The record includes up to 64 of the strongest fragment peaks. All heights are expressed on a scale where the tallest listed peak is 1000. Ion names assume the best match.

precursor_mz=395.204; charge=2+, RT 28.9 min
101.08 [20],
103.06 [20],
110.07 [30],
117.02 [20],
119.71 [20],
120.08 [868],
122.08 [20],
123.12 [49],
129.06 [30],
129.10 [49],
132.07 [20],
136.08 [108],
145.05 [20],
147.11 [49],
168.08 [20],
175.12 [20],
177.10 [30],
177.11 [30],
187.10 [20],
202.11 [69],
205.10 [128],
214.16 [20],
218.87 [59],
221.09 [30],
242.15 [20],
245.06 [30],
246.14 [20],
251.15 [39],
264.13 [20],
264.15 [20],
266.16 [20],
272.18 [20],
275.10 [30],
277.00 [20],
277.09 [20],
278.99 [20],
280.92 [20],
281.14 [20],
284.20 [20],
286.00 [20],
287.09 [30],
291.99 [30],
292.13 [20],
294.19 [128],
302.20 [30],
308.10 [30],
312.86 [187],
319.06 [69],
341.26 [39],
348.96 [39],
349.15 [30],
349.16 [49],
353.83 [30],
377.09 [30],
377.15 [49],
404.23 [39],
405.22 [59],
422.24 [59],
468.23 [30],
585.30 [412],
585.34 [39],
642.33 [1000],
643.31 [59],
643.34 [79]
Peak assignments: 147.11 (y1) | 585.30 (y5) | 642.33 (y6) | 205.10 (b2) | 292.13 (b3) | 349.15 (b4) | 177.10 (a2) | 264.13 (a3) | 120.08 (imm F)
Best match: FGSGFFK
Certainty: fair
Competing matches: none in contention

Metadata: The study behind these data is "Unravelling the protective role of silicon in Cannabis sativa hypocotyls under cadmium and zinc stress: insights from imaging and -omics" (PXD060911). Origin (species): Cannabis sativa. The sample: material: hypocotyl; treatment: cadmium + silicon. Proteins were subjected to digestion with trypsin. MS2 spectra: CID, acquired on TripleTOF 6600.